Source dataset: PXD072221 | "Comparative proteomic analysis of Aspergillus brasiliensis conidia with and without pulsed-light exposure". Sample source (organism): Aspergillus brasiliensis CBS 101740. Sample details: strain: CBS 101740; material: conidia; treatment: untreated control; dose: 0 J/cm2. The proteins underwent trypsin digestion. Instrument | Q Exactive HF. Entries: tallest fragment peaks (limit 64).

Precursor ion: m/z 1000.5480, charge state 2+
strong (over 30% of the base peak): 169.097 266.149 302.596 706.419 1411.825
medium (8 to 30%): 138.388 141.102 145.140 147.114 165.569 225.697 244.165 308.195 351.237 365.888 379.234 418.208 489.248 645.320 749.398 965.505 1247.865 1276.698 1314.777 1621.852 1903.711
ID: APPLPFTIADVYLMNIPK
Confidence: 90%
Runners-up: -
Mods: none
Monoisotopic mass: 1999.0853 Da
Mass error: -1.9 ppm
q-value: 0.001
Source protein: Uncharacterized protein (ASPBRDRAFT_201675, A0A1L9U1N3)
Organism: Aspergillus brasiliensis
Neutral mass: 1999.081 Da
Residues the ladder does not order: A1-P2, P5-T7, I8-I16
Marked peaks:
266.149	b3
169.097	b2
1621.852	y14
244.165	y2
379.234	b4
351.237	a4
141.102	a2
645.320	internal PFTIAD
308.195	internal PPL
147.114	y1
1276.698	y11